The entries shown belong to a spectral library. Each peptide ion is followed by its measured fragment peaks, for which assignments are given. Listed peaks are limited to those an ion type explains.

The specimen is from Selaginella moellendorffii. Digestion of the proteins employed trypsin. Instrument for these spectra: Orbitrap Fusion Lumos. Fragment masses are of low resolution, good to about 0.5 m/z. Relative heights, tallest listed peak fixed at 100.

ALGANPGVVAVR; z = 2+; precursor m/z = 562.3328
- 185.23,4 b2
- 242.27,4 b3
- 285.32,4 a4
- 313.32,5 b4
- 345.31,6 y3
- 406.28,9 y8 2+
- 410.36,18 b5-NH3
- 427.28,22 b5
- 428.39,5 b5 M+1
- 444.42,15 y4
- 470.52,16 y10 2+
- 553.28,40 parent-H2O 2+
- 600.57,5 y6
- 663.46,6 b8-NH3
- 680.43,10 b8
- 681.57,3 b8 M+1
- 697.59,100 y7
- 698.56,32 y7 M+1
- 762.59,4 b9-NH3
- 779.76,6 b9
- 780.63,3 b9 M+1
- 811.65,35 y8
- 812.65,19 y8 M+1
- 882.77,4 y9
- 939.77,38 y10
- 940.75,13 y10 M+1
- 949.86,4 b11
ID confidence: very high, 99%

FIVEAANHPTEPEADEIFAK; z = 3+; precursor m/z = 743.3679
- 261.27,3 b2
- 489.37,2 b4
- 510.53,7 y9 2+
- 605.62,3 b11 2+
- 657.00,8 y18 3+
- 674.30,3 y12 2+
- 722.36,2 y6
- 793.57,3 y7
- 799.47,3 y14 2+
- 835.27,12 y15 2+
- 870.91,20 y16 2+
- 935.41,32 y17 2+
- 984.96,100 y18 2+
- 1019.76,4 y9
- 1020.75,3 y9 M+1
- 1209.82,4 b11
- 1210.84,2 b11 M+1
ID confidence: very high, 99%